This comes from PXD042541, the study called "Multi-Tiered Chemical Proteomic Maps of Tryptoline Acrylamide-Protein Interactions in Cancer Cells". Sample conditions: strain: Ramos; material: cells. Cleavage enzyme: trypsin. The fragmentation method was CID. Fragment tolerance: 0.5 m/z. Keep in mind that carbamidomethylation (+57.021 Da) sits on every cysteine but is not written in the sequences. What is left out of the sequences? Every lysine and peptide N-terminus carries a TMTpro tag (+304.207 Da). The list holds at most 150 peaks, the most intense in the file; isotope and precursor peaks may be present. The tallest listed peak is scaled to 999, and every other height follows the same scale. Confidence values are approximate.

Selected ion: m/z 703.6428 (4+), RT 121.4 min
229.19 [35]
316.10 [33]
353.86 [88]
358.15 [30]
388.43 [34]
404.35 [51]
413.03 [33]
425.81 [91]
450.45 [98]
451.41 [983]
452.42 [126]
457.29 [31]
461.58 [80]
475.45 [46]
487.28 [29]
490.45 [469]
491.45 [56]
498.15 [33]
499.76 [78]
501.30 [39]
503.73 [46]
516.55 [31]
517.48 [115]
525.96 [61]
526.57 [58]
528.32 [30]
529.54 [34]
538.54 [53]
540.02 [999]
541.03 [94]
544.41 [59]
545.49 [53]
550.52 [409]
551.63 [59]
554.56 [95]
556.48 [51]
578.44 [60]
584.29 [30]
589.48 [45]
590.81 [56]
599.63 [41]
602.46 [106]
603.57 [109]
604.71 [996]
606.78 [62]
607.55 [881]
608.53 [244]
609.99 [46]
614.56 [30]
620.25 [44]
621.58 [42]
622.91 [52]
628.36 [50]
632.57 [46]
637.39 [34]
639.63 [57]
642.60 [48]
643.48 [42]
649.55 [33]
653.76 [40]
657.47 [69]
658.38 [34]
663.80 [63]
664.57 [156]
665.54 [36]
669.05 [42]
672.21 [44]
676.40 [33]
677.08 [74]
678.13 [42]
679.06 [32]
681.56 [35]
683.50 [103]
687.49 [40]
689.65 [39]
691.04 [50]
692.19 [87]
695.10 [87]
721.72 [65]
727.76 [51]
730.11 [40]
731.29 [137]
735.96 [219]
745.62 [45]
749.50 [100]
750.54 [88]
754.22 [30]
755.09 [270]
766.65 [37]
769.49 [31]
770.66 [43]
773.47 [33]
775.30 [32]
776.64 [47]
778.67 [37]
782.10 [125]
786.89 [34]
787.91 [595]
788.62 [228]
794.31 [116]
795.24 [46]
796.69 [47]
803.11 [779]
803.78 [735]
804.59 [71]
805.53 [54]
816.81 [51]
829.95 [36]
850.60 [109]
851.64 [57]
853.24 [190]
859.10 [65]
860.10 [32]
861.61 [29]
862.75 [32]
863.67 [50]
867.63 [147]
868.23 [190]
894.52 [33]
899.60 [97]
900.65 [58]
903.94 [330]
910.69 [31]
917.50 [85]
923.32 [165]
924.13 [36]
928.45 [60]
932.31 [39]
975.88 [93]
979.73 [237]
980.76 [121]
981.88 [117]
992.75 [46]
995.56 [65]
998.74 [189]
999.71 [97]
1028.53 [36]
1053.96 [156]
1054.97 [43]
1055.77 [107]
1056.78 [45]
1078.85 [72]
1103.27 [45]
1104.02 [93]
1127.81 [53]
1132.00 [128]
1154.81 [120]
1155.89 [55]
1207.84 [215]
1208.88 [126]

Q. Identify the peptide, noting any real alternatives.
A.
#1 VIM[+15.9949]GEEVEPVGLMTGSGVVGVK: 0.99

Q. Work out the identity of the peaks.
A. 353.86 y4++; 404.35 b1; 451.41 y1; 452.42 y1 isotope; 490.45 b6++; 517.48 b2; 540.02 b7++; 550.52 y2; 551.63 y2 isotope; 554.56 y9++; 607.55 y3; 608.53 y3 isotope; 664.57 b3; 665.54 b3 isotope; 731.29 b11++; 787.91 b12++; 788.62 y5-NH3; 803.11 y14++; 850.60 b5; 851.64 b5 isotope; 853.24 b13++; 862.75 y6; 867.63 y15++; 903.94 b14++; 917.50 y16++; 923.32 b15-H2O++; 975.88 b16++; 979.73 b6; 980.76 b6 isotope; 1053.96 b18++; 1132.00 b20++; 1207.84 b8; 1208.88 b8 isotope

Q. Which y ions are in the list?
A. y1, y2, y3, y4, y6, y9, y14, y15 and y16.

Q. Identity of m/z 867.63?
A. m/z 867.63 represents y15++, namely the last 15 residues (EPVGLMTGSGVVGVK), charge 2+.

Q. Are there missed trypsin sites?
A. Zero.